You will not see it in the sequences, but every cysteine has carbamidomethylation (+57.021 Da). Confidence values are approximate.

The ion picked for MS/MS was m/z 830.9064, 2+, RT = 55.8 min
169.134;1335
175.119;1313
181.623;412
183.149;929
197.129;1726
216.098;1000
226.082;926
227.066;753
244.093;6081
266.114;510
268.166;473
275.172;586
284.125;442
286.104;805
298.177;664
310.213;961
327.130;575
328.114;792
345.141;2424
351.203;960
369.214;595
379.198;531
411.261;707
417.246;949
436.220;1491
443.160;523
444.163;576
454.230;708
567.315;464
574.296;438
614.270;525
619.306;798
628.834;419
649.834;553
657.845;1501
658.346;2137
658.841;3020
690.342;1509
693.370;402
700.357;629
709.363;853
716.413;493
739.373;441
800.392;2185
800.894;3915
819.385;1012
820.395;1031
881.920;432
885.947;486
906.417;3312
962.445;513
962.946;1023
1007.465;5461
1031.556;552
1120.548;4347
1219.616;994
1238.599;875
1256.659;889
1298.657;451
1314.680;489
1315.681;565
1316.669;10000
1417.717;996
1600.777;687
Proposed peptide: NETPVLTSEASDLER
P(correct): 0.99
Chemical formula: C68H113N19O29
Monoisotopic mass: 1659.7952 Da
Precursor mass error: +1.9 ppm
Cleavages seen: 11 of 14
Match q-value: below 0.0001
Observed mass: 1659.798 Da
Peaks accounted for: 1316.669 = y12 | 244.093 = b2 | 1007.465 = y9 | 1120.548 = y10 | 906.417 = y8 | 658.841 = y12²⁺ | 345.141 = b3 | 197.129 = int. PV | 690.342 = y6 | 169.134 = int. PV-CO | 175.119 = y1 | 820.395 = y7 iso1 | 819.385 = y7 | 216.098 = a2 | 1417.717 = y13 | 1219.616 = y11 | 310.213 = int. PVL | 417.246 = y3 | 226.082 = b2-H2O | 709.363 = y13²⁺ | 619.306 = y5 | 328.114 = b3-NH3 | 227.066 = b2-NH3 | 411.261 = int. TPVL | 298.177 = int. TPV | 700.357 = y13-H2O²⁺ | 327.130 = b3-H2O | 649.834 = y12-H2O²⁺ | 1298.657 = y12-H2O

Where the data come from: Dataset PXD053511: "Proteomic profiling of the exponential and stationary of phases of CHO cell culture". The analysed material came from Cricetulus griseus. A non-antibody-producing CHO-K1GS cell line was grown in shake flasks to compare the proteome of exponential and stationary growth phases. Cells were harvested at 96 h (exponential, n = 4 flasks) and at 168 h (stationary, n = 4 flasks) after seeding. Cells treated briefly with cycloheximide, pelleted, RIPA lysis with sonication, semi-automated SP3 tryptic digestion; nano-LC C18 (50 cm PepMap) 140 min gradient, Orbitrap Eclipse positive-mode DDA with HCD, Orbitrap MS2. Experimental condition: strain: CHO-K1GS (non-antibody producing); material: cell pellet; medium: CD FortiCHO with 4 mM L-glutamine; treatment: cycloheximide before harvest; dose: 100 µg/ml for 5 min; time: 96 h (exponential phase). Enzymatic digestion was performed using trypsin. MS2 spectra: HCD, acquired on Orbitrap Eclipse.